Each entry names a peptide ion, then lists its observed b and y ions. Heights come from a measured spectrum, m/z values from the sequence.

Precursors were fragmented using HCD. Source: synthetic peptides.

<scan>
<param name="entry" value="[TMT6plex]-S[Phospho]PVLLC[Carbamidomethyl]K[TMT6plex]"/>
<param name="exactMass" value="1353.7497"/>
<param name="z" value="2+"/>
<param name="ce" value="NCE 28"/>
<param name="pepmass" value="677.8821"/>
<mass_to_charge>376.276 397.169 479.801 536.306 593.290 649.390 706.374 762.474 819.458 861.543 958.596</mass_to_charge>
<rel_int>12 100 2 24 9 25 9 16 4 2 75</rel_int>
<assignment>"y1" "b1" "y6(2+)" "y2" "b3" "y3" "b4" "y4" "b5" "y5" "y6"</assignment>
</scan>

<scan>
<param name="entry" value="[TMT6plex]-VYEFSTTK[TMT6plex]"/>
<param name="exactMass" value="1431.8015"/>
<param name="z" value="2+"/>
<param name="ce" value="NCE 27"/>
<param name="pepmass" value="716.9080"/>
<mass_to_charge>329.239 376.276 477.323 492.302 578.371 621.345 665.403 768.413 812.472 855.445 941.514 956.493 1057.540 1104.578</mass_to_charge>
<rel_int>100 28 19 35 18 58 31 24 46 10 26 8 7 69</rel_int>
<assignment>"b1" "y1" "y2" "b2" "y3" "b3" "y4" "b4" "y5" "b5" "y6" "b6" "b7" "y7"</assignment>
</scan>

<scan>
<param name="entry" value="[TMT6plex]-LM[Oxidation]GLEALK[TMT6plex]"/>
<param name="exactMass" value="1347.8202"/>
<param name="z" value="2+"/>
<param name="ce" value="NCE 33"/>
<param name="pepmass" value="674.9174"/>
<mass_to_charge>343.254 376.276 489.360 490.290 547.311 560.397 660.395 689.440 789.438 802.524 859.545 860.475 973.559 1006.580</mass_to_charge>
<rel_int>100 79 32 22 14 61 16 40 21 10 35 15 13 12</rel_int>
<assignment>"b1" "y1" "y2" "b2" "b3" "y3" "b4" "y4" "b5" "y5" "y6" "b6" "b7" "y7"</assignment>
</scan>

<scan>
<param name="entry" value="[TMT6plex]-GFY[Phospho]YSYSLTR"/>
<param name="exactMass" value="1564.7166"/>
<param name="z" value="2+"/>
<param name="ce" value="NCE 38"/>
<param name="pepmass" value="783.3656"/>
<mass_to_charge>175.119 276.167 287.192 389.251 434.260 476.283 639.346 677.290 726.378 840.353 889.441 927.385 1391.612</mass_to_charge>
<rel_int>100 24 49 16 32 17 12 17 17 16 9 17 15</rel_int>
<assignment>"y1" "y2" "b1" "y3" "b2" "y4" "y5" "b3" "y6" "b4" "y7" "b5" "b9"</assignment>
</scan>

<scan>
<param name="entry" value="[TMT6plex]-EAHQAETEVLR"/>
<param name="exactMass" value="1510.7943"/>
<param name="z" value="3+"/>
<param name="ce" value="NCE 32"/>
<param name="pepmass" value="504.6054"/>
<mass_to_charge>175.119 284.158 288.203 348.187 359.213 383.706 387.271 430.250 448.227 473.254 498.751 516.314 541.783 563.272 567.309 577.302 612.807 617.362 669.349 695.367 746.404 766.405 817.441 895.447 945.500</mass_to_charge>
<rel_int>18 22 6 72 11 25 15 52 14 2 4 16 2 10 91 3 3 51 3 4 63 1 100 2 22</rel_int>
<assignment>"y1" "b3(2+)" "y2" "b4(2+)" "b1" "b5(2+)" "y3" "b2" "b6(2+)" "y8(2+)" "b7(2+)" "y4" "y9(2+)" "b8(2+)" "b3" "y10(2+)" "b9(2+)" "y5" "b10(2+)" "b4" "y6" "b5" "y7" "b6" "y8"</assignment>
</scan>

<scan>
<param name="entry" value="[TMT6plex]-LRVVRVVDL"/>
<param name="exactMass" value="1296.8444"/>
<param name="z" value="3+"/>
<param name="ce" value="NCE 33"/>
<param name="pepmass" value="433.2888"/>
<mass_to_charge>132.102 247.129 250.181 299.716 343.254 349.250 427.300 476.835 526.369 583.882 601.367 700.435 799.504</mass_to_charge>
<rel_int>100 82 91 9 27 18 45 18 45 27 27 27 27</rel_int>
<assignment>"y1" "y2" "b2(2+)" "b3(2+)" "b1" "b4(2+)" "b5(2+)" "b6(2+)" "b7(2+)" "b8(2+)" "y5" "y6" "y7"</assignment>
</scan>

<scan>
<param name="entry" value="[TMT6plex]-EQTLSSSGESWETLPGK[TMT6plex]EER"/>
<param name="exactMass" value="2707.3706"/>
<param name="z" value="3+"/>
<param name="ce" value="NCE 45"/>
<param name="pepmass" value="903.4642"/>
<mass_to_charge>175.119 304.162 359.213 433.204 472.772 487.271 529.314 588.319 701.403 788.435 847.484 875.467 944.536 962.499 1019.521 1057.620 1148.563 1158.668 1235.595 1287.711 1473.790</mass_to_charge>
<rel_int>69 37 84 7 14 77 3 100 65 72 18 19 55 12 15 8 22 12 11 7 3</rel_int>
<assignment>"y1" "y2" "b1" "y3" "y6(2+)" "b2" "y7(2+)" "b3" "b4" "b5" "y5" "b6" "y6" "b7" "b8" "y7" "b9" "y8" "b10" "y9" "y10"</assignment>
</scan>

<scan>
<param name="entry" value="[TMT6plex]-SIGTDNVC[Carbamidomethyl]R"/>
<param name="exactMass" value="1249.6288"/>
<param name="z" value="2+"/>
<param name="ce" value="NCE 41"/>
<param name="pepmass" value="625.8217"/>
<mass_to_charge>175.119 317.202 335.150 430.286 434.218 487.308 548.261 588.355 663.288 703.382 764.336 817.425 821.357 916.494 934.441</mass_to_charge>
<rel_int>56 50 13 22 8 18 100 15 6 83 5 74 23 13 16</rel_int>
<assignment>"y1" "b1" "y2" "b2" "y3" "b3" "y4" "b4" "y5" "b5" "y6" "b6" "y7" "b7" "y8"</assignment>
</scan>

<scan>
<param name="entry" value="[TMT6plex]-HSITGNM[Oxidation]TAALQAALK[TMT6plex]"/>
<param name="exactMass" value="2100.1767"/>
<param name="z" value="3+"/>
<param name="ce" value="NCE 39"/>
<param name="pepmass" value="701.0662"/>
<mass_to_charge>284.176 334.700 363.211 367.229 376.276 420.232 454.261 489.360 493.750 544.274 560.397 567.345 579.792 615.311 631.434 668.393 725.414 759.493 839.457 872.577 986.493 1087.540 1158.578 1229.615</mass_to_charge>
<rel_int>3 6 11 24 100 49 35 49 47 13 54 41 5 3 49 29 19 17 41 9 4 2 4 4</rel_int>
<assignment>"b3(2+)" "b4(2+)" "b5(2+)" "b1" "y1" "b6(2+)" "b2" "y2" "b7(2+)" "b8(2+)" "y3" "b3" "b9(2+)" "b10(2+)" "y4" "b4" "b5" "y5" "b6" "y6" "b7" "b8" "b9" "b10"</assignment>
</scan>

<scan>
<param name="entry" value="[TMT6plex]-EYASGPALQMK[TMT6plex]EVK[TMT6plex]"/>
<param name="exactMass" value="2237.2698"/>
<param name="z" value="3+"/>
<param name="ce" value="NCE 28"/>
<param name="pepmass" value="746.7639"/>
<mass_to_charge>359.213 376.276 475.344 481.326 522.276 546.846 593.313 604.387 610.875 667.418 680.345 737.367 751.462 779.973 817.952 823.489 859.008 882.474 905.457 932.008 940.539 961.645 1018.541 1092.685 1146.599</mass_to_charge>
<rel_int>100 95 44 25 40 40 41 35 35 31 38 64 51 47 43 66 51 51 29 43 68 12 21 11 9</rel_int>
<assignment>"b1" "y1" "y2" "y4(2+)" "b2" "y5(2+)" "b3" "y3" "y6(2+)" "y7(2+)" "b4" "b5" "y9(2+)" "y10(2+)" "b11(2+)" "y11(2+)" "y12(2+)" "b12(2+)" "b7" "b13(2+)" "y13(2+)" "y4" "b8" "y5" "b9"</assignment>
</scan>